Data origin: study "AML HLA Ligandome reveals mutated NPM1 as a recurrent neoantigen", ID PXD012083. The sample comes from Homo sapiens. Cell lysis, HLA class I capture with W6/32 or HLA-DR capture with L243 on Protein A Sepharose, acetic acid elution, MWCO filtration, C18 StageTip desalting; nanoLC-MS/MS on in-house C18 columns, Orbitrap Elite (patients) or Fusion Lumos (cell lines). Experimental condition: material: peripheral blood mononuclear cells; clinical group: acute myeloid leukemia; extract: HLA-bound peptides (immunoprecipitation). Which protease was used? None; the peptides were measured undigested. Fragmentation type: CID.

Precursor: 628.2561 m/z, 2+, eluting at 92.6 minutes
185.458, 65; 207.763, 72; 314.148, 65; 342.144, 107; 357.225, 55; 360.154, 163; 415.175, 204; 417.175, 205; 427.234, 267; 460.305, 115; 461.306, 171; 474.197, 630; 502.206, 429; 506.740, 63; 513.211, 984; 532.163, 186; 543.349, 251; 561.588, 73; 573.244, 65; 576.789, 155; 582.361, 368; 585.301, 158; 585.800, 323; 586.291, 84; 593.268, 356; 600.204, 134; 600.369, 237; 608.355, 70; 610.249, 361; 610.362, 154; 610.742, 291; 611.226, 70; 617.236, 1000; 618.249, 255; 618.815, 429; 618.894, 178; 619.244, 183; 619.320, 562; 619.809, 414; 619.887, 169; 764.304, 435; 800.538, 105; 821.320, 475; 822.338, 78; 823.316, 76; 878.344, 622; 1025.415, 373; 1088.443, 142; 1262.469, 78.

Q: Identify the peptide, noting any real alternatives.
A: ETFGGFDSHQM, probability 99%

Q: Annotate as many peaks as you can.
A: 360.15 b3-H2O; 415.18 y3; 417.18 b4-H2O; 474.20 b5-H2O; 502.21 y4; 513.21 y9^2; 600.20 y5-NH3; 617.24 y5; 619.24 p-H2O^2; 764.30 y6; 821.32 y7; 823.32 b8-H2O; 878.34 y8; 1025.42 y9; 1088.44 b10-H2O

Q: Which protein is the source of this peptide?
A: A-kinase anchor protein 13 (AKAP13, Q12802), residues 2466 to 2476.

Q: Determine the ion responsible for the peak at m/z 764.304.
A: m/z 764.304 = y6; the last 6 residues (FDSHQM), charge 1+.

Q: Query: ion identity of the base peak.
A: Ion: y5. m/z: 617.236. Corresponds to the last 5 residues (DSHQM), charge 1+.

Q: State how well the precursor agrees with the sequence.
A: Computed m/z 628.2560, giving +0.1 ppm error.